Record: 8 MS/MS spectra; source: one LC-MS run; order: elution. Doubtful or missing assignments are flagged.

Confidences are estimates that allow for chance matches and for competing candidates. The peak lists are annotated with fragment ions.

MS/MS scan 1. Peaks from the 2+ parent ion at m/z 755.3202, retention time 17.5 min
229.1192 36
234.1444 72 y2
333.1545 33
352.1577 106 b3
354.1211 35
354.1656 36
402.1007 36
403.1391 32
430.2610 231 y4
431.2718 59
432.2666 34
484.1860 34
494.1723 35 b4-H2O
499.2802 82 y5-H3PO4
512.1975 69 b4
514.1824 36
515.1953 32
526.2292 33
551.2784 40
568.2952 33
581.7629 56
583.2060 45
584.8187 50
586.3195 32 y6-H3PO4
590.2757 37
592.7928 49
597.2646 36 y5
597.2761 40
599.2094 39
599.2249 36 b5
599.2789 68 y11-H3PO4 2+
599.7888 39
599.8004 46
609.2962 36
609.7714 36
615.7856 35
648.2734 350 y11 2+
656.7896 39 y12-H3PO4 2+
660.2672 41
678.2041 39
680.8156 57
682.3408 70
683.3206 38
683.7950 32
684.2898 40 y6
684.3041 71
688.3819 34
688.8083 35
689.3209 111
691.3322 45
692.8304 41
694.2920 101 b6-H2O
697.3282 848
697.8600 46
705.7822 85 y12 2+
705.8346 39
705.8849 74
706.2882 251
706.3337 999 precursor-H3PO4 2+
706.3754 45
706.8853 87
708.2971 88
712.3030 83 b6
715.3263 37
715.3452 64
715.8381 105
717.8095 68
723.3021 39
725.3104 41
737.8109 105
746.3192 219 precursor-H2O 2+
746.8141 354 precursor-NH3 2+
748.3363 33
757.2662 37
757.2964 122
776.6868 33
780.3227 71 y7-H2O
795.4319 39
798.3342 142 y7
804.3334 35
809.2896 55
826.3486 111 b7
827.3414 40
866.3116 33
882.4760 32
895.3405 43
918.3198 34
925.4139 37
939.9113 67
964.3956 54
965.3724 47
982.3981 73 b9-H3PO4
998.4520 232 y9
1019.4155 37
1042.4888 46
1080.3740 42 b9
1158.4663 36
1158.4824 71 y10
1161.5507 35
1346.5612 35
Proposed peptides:
  VDHC[+57.0215]SLNSS[+79.9663]PVSK [98%]
Modified residues: carbamidomethylation on C4 and phosphorylation on S9 | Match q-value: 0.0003 | Protein: Isoform 4 of CUGBP Elav-like family member 1 (CELF1, Q92879-4)

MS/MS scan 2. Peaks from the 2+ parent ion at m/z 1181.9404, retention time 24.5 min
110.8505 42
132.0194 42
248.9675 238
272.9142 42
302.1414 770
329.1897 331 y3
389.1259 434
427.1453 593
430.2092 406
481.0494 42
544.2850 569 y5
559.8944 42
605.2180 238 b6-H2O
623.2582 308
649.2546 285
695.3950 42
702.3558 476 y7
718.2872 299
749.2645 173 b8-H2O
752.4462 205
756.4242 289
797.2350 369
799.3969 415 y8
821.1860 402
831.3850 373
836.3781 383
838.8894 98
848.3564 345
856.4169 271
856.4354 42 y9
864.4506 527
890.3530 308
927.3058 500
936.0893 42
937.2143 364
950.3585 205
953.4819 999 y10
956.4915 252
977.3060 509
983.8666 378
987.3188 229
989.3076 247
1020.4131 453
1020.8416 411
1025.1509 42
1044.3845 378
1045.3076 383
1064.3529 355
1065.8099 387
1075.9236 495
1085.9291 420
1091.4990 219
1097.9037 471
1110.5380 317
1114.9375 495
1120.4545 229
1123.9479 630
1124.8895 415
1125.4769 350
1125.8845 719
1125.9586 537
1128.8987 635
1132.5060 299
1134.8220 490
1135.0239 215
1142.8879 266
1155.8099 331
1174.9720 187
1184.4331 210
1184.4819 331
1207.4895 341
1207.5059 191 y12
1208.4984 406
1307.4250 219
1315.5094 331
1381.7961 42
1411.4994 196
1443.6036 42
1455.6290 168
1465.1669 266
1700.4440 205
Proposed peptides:
  SDFGSESGGC[+57.0215]GDSS[+79.9663]PGPSASQGPR [65%]
  SDFGSESGGC[+57.0215]GDS[+79.9663]SPGPSASQGPR [20%]
These differ only in where the modification sits.
Protein: Serine/threonine-protein kinase Nek9 (NEK9, Q8TD19)

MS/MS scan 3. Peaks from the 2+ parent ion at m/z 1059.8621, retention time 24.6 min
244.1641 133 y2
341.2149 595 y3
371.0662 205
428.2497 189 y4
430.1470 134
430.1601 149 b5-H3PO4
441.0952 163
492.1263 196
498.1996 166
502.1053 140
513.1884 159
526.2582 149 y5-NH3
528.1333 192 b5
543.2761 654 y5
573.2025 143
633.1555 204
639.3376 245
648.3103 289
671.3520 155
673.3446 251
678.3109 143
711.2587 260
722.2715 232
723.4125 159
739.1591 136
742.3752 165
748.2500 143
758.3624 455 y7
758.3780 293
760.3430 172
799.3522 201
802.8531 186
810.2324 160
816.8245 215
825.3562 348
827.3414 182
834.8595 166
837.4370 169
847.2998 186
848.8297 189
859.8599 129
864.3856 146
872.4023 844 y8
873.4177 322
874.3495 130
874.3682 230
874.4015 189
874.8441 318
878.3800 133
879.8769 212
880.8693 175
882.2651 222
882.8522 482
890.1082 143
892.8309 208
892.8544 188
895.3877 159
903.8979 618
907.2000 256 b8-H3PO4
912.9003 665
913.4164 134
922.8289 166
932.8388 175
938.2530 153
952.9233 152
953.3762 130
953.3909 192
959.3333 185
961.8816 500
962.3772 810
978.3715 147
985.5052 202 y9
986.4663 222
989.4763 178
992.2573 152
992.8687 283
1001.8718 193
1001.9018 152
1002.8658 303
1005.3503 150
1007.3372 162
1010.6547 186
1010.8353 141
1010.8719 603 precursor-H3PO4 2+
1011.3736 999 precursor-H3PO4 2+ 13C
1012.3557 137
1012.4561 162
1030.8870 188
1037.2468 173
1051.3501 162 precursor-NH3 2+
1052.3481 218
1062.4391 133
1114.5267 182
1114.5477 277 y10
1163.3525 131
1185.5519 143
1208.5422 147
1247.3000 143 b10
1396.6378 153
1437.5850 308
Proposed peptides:
  S[+79.9663]ASSDT[+79.9663]S[+79.9663]EELNSQDSPPK [35%]
  SASS[+79.9663]DT[+79.9663]S[+79.9663]EELNSQDSPPK [20%]
  SAS[+79.9663]SDT[+79.9663]S[+79.9663]EELNSQDSPPK [10%]
  S[+79.9663]ASS[+79.9663]DTS[+79.9663]EELNSQDSPPK [5%]
These differ only in where the modification sits.

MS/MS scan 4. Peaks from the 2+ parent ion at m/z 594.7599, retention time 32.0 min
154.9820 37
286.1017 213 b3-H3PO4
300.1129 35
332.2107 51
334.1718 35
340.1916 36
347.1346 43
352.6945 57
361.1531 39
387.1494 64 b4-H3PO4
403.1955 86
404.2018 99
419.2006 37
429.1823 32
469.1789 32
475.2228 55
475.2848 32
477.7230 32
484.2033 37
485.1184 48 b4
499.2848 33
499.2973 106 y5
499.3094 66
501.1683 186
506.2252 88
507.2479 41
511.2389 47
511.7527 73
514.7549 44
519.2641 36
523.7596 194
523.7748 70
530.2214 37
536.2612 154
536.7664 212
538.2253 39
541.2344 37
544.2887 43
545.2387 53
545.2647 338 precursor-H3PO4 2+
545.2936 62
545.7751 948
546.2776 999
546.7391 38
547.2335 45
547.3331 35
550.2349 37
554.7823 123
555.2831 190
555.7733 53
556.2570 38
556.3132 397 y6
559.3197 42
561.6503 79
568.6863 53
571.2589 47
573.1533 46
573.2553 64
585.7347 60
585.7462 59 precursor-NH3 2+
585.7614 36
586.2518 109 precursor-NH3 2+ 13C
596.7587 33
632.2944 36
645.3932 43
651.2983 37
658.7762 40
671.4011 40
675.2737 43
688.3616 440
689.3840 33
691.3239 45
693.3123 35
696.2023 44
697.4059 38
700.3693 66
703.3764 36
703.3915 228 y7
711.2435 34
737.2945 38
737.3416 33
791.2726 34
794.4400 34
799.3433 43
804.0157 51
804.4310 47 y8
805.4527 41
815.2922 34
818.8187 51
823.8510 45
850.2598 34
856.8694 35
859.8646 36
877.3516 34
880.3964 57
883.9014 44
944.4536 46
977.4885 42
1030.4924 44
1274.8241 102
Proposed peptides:
  S[+79.9663]SETFGPAGVR picked at isotope +1 [30%]
  SS[+79.9663]ETFGPAGVR picked at isotope +1 [15%]
These differ only in where the modification sits.

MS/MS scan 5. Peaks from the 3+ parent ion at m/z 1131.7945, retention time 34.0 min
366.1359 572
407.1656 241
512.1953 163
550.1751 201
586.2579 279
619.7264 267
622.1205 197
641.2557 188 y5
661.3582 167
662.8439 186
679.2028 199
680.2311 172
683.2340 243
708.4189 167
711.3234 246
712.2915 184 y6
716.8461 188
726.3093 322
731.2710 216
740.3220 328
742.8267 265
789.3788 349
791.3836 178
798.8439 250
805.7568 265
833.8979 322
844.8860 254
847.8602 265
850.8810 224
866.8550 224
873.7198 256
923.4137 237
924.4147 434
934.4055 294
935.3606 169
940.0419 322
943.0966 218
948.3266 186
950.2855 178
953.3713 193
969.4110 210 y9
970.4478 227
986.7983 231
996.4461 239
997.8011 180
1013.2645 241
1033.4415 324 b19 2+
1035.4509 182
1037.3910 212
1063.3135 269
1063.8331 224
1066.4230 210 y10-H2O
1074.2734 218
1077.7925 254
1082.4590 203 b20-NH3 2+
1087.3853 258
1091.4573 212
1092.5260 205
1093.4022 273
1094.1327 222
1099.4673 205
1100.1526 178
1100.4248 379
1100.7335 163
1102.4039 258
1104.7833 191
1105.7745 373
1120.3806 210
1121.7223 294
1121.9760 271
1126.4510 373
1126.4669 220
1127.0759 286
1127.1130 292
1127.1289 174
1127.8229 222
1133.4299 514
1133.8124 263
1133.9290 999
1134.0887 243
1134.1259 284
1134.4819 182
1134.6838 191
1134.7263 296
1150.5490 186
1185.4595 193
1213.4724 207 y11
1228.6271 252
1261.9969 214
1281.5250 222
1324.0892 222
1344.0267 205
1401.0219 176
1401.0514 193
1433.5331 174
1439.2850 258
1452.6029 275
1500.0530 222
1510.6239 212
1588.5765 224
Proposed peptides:
  TAMSTPHVAEPAENEQDEQDEN[+0.9840]GAEAS[+79.9663]ADLR [50%]
  THTGERPY[+79.9663]EC[+57.0215]TEC[+57.0215]GRTFSDISNFGAHQR [10%]
  TAMSTPHVAEPAENEQDEQDENGAEAS[+79.9663]ADLR picked at isotope +1 [5%]

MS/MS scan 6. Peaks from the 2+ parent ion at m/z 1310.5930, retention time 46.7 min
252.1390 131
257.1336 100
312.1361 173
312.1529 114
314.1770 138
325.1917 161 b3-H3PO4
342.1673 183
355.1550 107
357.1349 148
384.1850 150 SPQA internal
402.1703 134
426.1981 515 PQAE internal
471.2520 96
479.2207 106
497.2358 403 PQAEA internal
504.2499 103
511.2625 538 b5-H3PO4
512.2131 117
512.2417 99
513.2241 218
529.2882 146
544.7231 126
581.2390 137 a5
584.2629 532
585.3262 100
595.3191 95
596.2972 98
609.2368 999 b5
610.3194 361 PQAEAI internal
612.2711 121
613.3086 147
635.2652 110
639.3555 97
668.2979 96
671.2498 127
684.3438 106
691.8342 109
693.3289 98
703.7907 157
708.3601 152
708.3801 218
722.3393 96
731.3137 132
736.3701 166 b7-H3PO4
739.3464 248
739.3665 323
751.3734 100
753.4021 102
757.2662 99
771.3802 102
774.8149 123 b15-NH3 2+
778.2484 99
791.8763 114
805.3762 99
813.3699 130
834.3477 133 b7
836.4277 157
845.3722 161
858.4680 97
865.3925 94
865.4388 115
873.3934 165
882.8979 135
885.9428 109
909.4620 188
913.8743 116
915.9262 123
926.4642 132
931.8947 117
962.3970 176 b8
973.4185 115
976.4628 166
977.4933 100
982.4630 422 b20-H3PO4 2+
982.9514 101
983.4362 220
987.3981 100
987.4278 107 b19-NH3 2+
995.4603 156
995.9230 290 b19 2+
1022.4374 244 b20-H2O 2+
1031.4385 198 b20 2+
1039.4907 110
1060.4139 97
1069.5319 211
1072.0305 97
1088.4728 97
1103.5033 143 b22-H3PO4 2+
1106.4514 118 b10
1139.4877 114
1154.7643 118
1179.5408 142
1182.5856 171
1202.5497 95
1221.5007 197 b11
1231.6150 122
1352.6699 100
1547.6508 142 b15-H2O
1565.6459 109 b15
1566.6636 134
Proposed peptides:
  RVS[+79.9663]GEPQQSGDGSLSPQAEAIEVAAG [90%]
Modified residues: phosphorylation on S3 | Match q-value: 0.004 | Protein: Chloride intracellular channel protein 6 (CLIC6, Q96NY7)

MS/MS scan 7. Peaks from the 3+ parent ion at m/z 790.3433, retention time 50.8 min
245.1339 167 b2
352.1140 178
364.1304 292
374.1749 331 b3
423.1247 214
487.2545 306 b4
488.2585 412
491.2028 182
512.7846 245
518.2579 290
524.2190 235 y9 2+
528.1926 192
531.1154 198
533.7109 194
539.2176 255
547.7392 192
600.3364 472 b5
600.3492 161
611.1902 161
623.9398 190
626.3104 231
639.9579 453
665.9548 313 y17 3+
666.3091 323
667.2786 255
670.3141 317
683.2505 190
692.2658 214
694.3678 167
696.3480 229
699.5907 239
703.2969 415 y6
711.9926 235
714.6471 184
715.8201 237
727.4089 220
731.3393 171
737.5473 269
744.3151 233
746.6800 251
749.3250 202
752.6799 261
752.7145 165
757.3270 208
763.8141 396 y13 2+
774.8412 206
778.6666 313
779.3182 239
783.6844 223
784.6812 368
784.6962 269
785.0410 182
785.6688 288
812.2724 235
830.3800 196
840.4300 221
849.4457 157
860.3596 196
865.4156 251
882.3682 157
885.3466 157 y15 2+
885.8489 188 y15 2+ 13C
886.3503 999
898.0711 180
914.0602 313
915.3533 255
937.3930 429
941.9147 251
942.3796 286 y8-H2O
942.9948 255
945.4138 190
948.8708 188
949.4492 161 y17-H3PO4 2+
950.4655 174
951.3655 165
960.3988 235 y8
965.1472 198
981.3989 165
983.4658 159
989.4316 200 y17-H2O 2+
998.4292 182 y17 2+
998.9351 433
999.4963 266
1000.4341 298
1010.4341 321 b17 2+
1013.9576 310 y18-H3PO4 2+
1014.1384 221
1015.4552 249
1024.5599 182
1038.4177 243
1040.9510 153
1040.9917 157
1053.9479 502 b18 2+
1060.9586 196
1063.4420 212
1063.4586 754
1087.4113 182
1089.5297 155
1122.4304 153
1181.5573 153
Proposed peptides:
  LMELLNEKS[+79.9663]PSSQETHDSPF [70%]
  LMELLNEKSPS[+79.9663]SQETHDSPF [15%]
  LMELLNEKSPSS[+79.9663]QETHDSPF [15%]
These differ only in where the modification sits.
Protein: DEP domain-containing mTOR-interacting protein (DEPTOR, Q8TB45)

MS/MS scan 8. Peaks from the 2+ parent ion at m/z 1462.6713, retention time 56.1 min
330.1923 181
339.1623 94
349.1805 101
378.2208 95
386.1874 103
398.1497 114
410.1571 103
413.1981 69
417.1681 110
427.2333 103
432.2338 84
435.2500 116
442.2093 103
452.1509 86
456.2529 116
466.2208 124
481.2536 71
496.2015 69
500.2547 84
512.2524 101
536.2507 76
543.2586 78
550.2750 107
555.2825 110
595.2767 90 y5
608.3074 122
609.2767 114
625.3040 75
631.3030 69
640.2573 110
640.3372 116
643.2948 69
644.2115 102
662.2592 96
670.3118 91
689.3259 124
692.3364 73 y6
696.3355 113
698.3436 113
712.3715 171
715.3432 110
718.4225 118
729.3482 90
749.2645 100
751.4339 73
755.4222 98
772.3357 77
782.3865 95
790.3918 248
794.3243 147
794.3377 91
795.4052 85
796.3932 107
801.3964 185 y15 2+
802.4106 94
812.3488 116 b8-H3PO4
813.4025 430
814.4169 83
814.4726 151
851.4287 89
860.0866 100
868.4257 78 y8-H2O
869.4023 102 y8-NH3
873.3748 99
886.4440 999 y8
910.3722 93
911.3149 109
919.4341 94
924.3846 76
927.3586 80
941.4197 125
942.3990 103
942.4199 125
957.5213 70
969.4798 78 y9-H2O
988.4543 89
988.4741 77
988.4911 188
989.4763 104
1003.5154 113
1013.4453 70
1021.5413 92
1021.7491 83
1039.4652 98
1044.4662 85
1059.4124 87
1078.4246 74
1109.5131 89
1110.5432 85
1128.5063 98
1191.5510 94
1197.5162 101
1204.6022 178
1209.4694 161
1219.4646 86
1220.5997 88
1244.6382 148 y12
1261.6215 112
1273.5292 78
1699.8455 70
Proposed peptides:
  NMTS[+79.9663]PIADFPAPPPYSAVTPPPDAFSR picked at isotope +1 [25%]
  NMTSPIADFPAPPPYSAVT[+79.9663]PPPDAFSR picked at isotope +1 [20%]
  NMTSPIADFPAPPPY[+79.9663]SAVTPPPDAFSR picked at isotope +1 [5%]
These differ only in where the modification sits.

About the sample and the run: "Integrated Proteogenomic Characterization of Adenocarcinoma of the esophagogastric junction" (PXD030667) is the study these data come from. Sample organism: Homo sapiens. Cleaved with trypsin. Spectrometer: autoflex.